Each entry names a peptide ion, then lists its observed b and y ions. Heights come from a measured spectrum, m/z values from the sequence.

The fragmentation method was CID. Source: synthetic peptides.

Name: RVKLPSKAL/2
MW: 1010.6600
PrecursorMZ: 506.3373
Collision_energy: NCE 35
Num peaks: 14
297.708 1 b5++
331.234 3 y3
341.224 1 b6++
384.272 6 b3
405.271 100 b7++
418.266 2 y4
428.287 2 y8++
440.790 55 b8++
497.356 47 b4
515.319 5 y5
594.409 1 b5
628.403 2 y6
681.441 4 b6
809.536 3 b7

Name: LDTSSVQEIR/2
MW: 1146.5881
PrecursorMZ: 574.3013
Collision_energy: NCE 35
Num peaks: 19
175.119 12 y1
229.118 25 b2
288.203 34 y2
330.166 18 b3
366.206 1 y6++
409.722 1 y7++
417.198 43 b4
460.246 54 y8++
504.230 14 b5
517.759 7 y9++
545.304 84 y4
603.298 23 b6
644.373 53 y5
731.357 100 b7
818.437 54 y7
860.400 14 b8
919.484 78 y8
973.484 21 b9
1034.511 10 y9

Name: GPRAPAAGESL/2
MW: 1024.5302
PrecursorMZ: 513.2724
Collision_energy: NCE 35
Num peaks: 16
219.134 23 y2
311.183 3 b3
339.688 2 b8++
348.177 1 y3
382.220 5 b4
404.209 31 b9++
405.198 3 y4
447.725 100 b10++
476.235 8 y5
550.310 13 b6
621.347 20 b7
644.325 4 y7
678.368 7 b8
715.362 2 y8
807.411 43 b9
894.443 3 b10